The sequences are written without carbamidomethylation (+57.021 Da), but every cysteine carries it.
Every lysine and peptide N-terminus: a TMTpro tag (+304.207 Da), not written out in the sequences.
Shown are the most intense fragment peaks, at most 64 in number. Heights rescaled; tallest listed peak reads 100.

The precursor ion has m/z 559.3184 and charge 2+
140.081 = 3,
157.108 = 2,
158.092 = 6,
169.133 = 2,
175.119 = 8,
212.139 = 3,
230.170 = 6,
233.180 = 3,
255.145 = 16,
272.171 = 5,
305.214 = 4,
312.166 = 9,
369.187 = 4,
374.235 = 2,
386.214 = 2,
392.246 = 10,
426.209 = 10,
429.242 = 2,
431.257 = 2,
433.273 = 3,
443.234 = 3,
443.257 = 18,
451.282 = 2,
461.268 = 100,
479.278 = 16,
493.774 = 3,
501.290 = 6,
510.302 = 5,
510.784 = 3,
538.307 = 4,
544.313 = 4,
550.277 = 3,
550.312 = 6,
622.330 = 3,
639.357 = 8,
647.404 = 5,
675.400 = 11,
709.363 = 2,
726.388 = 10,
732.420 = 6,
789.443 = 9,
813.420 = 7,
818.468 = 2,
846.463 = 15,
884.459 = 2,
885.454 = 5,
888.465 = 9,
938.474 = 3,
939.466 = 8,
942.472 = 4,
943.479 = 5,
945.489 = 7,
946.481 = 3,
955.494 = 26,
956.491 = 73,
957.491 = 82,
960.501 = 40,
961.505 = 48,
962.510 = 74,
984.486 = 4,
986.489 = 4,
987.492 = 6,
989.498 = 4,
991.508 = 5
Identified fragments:
ion	m/z
y1	175.119
y2	272.171
y4	386.214
y5	443.234
y7	639.357
y8	726.388
b1	392.246
b2	479.278
b4	675.400
b5	732.420
b6	789.443
b7	846.463
y1-H2O	157.108
y1-NH3	158.092
y2-NH3	255.145
y3-NH3	312.166
y4-NH3	369.187
y5-NH3	426.209
y7-NH3	622.330
y8-NH3	709.363
b2-H2O	461.268
a2	451.282
a4	647.404
a7	818.468
p-H2O²⁺	550.312
tag ion	305.214
Peptide: SSPVGGGPR
Confidence: 99%
Elemental formula: C41[13C]7H81N13[15N]2O15
Matched intensity: 36%
Bond coverage: 7 of 8
Order not fixed by the main ion series: P3-V4

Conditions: The sample comes from Homo sapiens. Sample conditions: run type: fraction series; extract: Fe-NTA phosphopeptide enrichment; fraction: 9. Digested with trypsin. Peptides were fragmented with HCD and the spectra were recorded on Orbitrap Ascend.